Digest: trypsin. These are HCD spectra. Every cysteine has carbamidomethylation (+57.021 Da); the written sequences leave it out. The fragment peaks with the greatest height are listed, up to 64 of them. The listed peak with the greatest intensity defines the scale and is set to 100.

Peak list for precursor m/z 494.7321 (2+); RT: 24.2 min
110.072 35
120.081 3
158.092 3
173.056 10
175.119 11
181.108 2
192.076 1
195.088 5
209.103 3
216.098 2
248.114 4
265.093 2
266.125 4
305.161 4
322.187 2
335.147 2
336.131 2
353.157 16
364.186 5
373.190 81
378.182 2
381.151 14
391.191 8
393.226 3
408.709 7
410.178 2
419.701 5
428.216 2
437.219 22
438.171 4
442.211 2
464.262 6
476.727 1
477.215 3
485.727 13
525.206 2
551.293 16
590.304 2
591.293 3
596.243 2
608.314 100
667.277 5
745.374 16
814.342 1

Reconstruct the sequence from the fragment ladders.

The precursor ion (m/z 494.7321, charge 2+) has a neutral mass of 987.450 Da.

The y ladder begins at 19.018 (water plus a proton) and is read from the C-terminus:
y1 175.119: +156.101 = R
y2 322.187: +147.068 = F
y3 393.226: +71.039 = A
y4 464.262: +71.036 = A
y5 551.293: +87.031 = S
y6 608.314: +57.021 = G
y7 745.374: +137.060 = H
Subtract the last y ion from the whole peptide (MH+): 243.08 = possibly D + Q, or E + N, or G + W

b series, reading in from the N-terminus, initial value a proton (1.007):
b2 173.056: +172.049 = possibly D + G
b4 381.151: +208.095 = possibly A + H
b5 438.171: +57.020 = G
b6 525.206: +87.035 = S
b7 596.243: +71.037 = A
b8 667.277: +71.034 = A
b9 814.342: +147.065 = F
Final b -> MH+ less water: 156.10 = R

Joining the ladders at b 173.056 and y 745.374: 71.03 = A

Putting the steps together: <gap 172.049>AHGSAAFR. This is not a full sequence.

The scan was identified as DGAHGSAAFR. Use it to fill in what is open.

DG accounts for the 172.049 gap (calc. 172.048).
Its calculated mass is 987.452 Da, and the precursor gives 987.450.

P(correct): 99%
Labelled peaks: 608.314 y6, 373.190 y7(2+), 110.072 immonium H, 437.219 y9(2+), 551.293 y5, 745.374 y7, 353.157 a4, 381.151 b4, 485.727 precursor-H2O(2+), 175.119 y1, 173.056 b2, 408.709 y8(2+), 464.262 y4, 667.277 b8, 195.088 int(HG), 364.186 y7-H2O(2+), 266.125 int(GAH), 305.161 y2-NH3, 438.171 b5, 393.226 y3, 209.103 int(AH), 158.092 y1-NH3, 591.293 y6-NH3, 120.081 immonium F, 410.178 a5, 216.098 a3, 181.108 int(AH-CO), 428.216 y9-H2O(2+), 590.304 y6-H2O, 525.206 b6, 322.187 y2, 596.243 b7, 814.342 b9